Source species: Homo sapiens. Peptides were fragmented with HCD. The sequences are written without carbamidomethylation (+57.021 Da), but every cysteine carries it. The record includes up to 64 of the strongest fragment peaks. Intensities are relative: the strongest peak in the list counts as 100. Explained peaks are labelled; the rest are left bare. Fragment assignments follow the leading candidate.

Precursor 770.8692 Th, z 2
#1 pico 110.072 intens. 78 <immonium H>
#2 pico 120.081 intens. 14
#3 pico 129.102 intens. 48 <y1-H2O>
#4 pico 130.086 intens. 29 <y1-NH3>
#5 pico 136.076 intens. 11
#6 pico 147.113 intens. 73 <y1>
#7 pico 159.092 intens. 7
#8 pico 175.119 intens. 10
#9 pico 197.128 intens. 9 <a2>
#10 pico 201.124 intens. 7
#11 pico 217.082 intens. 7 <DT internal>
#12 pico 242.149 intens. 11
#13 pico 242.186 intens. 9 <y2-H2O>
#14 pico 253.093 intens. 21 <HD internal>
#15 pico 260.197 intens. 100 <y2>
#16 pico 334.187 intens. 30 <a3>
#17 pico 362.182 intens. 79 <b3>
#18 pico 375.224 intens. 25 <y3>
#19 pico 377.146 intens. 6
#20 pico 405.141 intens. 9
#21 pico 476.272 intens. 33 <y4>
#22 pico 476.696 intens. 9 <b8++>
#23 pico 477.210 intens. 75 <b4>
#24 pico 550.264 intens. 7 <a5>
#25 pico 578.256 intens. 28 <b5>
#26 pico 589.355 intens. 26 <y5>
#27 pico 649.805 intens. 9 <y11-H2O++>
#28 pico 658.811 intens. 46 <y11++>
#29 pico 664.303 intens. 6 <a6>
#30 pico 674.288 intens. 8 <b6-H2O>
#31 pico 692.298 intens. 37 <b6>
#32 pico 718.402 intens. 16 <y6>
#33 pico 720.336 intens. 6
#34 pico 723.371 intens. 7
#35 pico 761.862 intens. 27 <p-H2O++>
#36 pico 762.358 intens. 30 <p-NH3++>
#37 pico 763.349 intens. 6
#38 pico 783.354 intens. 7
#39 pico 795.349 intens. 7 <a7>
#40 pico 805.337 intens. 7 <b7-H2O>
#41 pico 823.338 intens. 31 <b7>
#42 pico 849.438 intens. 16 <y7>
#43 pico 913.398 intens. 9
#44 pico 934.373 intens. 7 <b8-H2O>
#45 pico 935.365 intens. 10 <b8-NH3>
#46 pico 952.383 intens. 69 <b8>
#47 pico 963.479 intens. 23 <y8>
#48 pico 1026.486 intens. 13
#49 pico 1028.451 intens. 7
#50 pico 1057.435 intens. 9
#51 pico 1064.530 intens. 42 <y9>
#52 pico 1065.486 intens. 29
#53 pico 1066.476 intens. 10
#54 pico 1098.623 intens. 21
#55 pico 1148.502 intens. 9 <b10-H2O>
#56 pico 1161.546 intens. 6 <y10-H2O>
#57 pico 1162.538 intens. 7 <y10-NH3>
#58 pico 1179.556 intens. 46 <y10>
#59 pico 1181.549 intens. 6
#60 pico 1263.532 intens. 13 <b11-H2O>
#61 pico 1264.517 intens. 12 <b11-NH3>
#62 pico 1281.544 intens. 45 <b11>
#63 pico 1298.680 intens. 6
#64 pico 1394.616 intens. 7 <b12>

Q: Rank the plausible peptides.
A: (-17.03)-QLHDTNMELTDLK
Reliability: very strong, 99%

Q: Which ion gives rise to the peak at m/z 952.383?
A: m/z 952.383 is due to b8, that is, the first 8 residues (QLHDTNME), charge 1+.

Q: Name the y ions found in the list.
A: y1, y2, y3, y4, y5, y6, y7, y8, y9, y10 and y11.

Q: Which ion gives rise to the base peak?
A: Peak at m/z 260.197, assigned y2: the last 2 residues (LK), charge 1+.

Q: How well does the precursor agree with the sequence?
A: m/z (calc) = 770.8692; error = 0.0 ppm.